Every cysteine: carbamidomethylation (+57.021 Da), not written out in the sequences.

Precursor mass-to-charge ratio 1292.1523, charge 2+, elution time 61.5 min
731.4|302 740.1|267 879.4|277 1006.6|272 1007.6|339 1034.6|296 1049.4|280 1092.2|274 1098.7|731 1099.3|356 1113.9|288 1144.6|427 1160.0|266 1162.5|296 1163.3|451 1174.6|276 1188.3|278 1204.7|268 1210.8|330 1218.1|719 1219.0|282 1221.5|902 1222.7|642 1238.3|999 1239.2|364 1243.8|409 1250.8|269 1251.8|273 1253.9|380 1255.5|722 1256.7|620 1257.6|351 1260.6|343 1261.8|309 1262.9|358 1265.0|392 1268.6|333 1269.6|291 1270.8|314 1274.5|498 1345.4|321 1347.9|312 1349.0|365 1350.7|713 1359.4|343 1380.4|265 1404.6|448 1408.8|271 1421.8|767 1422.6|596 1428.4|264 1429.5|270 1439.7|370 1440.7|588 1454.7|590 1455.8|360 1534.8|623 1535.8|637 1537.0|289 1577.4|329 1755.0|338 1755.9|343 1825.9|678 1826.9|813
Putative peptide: AGLEQGSDAGYLAESQKFGELALTK
Confidence: 90%
Monoisotopic mass: 2582.2864 Da | Error: +1.4 ppm | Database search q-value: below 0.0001 | Protein match: Trifunctional enzyme subunit alpha, mitochondrial (Hadha, Q8BMS1) | Species: Mus musculus | Measured neutral mass: 2582.290 Da | Order not fixed by the main ion series: A1-D8, G10-Y11, S15-Q16, K17-F18, G19-K25
Annotation: 731.4 (y7); 740.1 (b8-H2O); 1006.6 (y9); 1049.4 (b11); 1162.5 (b12); 1204.7 (y11-NH3); 1221.5 (y11); 1222.7 (y11 13C); 1350.7 (y12); 1421.8 (y13); 1422.6 (y13 13C); 1534.8 (y14); 1535.8 (y14 13C); 1755.0 (y16); 1755.9 (y16 13C); 1825.9 (y17); 1826.9 (y17 13C)

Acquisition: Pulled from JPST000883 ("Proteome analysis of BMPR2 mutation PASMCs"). Sample source (organism): Mus musculus. Sample conditions: material: pulmonary artery smooth muscle cells; treatment: hypoxia. Protease used: trypsin. Instrument of acquisition: Orbitrap Fusion ETD. Fragment m/z values are accurate only to about 0.5.